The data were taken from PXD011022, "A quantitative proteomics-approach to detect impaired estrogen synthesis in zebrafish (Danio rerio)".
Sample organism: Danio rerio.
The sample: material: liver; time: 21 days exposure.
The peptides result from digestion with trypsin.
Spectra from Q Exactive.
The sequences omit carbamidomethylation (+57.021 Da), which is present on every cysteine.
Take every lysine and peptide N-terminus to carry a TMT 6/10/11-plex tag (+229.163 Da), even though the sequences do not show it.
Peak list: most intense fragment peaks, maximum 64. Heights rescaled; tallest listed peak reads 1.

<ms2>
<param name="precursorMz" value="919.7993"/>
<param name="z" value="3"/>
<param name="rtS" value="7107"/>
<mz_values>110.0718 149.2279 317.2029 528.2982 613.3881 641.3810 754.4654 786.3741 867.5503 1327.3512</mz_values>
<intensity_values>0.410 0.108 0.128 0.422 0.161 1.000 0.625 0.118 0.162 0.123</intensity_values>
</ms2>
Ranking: {"SPNIILSDANMEEAVEQSHIALF": "tentative"}
What each peak is:
mz,ion
110.07,imm H
317.20,b1
528.30,b3
613.39,a4
641.38,b4
754.47,b5
867.55,b6